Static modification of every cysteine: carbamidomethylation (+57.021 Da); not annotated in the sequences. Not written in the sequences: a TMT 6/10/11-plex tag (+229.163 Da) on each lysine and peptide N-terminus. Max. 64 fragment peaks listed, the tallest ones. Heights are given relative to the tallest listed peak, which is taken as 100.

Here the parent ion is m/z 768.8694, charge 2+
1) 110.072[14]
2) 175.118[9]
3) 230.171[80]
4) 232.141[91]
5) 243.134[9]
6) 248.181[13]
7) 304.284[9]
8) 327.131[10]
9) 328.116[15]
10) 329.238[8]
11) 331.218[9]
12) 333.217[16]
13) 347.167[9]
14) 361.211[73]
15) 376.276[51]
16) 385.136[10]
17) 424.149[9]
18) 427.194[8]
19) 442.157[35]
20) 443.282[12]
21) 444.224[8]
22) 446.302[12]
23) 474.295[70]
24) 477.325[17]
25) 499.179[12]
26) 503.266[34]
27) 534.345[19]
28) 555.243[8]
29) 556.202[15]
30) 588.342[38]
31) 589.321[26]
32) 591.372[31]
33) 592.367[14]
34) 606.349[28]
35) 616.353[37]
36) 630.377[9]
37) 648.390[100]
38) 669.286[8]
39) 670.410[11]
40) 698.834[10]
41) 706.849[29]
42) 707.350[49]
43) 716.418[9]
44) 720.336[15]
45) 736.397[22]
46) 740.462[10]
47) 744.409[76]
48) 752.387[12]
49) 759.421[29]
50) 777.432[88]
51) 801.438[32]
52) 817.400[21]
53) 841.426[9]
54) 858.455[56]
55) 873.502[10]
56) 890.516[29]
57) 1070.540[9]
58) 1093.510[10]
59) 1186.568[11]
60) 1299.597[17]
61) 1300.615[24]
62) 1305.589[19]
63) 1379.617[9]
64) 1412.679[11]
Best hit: TQGWDEFPN(deam)GR, favoured
Neutral mass: 1535.724 Da
Interpreted peaks: 175.118: y1 | 232.141: y2 | 347.167: y3 | 444.224: y4 | 720.336: y6 | 331.218: b1 | 817.400: b5 | 1093.510: b7 | 1305.589: b9 | 427.194: y4-NH3 | 230.171: tag ion

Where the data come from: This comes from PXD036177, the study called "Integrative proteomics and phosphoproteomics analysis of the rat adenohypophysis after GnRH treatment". The sample analysed here came from Rattus norvegicus. Sample details: material: adenohypophysis; multiplexed conditions: negative control and GnRH (gonadorelin) treated. The peptides come from proteins digested with trypsin. Spectra were acquired by HCD fragmentation; the instrument was Q Exactive HF.